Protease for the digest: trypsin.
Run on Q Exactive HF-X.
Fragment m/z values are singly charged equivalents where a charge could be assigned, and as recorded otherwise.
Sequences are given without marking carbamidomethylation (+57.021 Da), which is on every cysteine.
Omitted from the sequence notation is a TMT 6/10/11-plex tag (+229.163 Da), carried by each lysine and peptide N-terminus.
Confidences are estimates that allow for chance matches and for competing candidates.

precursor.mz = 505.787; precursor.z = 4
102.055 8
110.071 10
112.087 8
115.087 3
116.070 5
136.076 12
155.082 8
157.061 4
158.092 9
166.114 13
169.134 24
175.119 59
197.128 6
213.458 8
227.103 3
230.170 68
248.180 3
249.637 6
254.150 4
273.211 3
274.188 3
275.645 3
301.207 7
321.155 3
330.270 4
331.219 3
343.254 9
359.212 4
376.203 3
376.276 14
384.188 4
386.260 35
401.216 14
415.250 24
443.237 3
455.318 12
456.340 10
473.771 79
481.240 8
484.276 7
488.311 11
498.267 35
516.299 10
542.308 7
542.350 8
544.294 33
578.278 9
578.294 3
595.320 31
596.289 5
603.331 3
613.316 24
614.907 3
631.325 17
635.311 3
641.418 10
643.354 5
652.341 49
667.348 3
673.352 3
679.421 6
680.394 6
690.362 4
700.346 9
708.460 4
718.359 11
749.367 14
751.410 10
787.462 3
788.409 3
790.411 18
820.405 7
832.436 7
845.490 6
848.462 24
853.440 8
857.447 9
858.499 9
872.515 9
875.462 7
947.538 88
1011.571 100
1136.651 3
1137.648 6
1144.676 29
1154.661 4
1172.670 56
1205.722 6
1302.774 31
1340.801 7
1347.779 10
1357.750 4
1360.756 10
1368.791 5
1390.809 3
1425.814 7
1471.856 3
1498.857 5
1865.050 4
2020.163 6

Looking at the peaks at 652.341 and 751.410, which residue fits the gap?
A residue mass of 99.068, that of valine (V), matches the observed gap of 99.069.

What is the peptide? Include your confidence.
ANESSPKPVGPPPER (confidence 0.99)

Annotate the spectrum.
ion	m/z
imm(E)	102.055
imm(R-NH3)	112.087
y1-NH3	158.092
y1	175.119
intact tag	230.170
y4^2	249.637
internal PVG	254.150
a1	273.211
b1	301.207
y3-NH3	384.188
y3	401.216
b2	415.250
y4-NH3	481.240
y4	498.267
a3	516.299
internal SPK	542.350
b3	544.294
y5-NH3	578.294
y5	595.320
a4	603.331
b4-H2O	613.316
b4	631.325
y6-NH3	635.311
y6	652.341
a5	690.362
b5-H2O	700.346
internal PKPVG	708.460
b5	718.359
y7	751.410
y8	848.462
a7	1144.676
b7-H2O	1154.661
b7	1172.670
y9	1205.722
y10	1302.774
a9	1340.801
b9	1368.791
b10	1425.814

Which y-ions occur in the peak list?
y1, y3, y4, y5, y6, y7, y8, y9 and y10.

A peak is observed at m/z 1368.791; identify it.
The peak at m/z 1368.791 comes from b9, that is, the first 9 residues (ANESSPKPV), charge 1+.

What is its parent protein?
Allograft inflammatory factor 1-like (AIF1L, Q9BQI0), residues 130 to 144.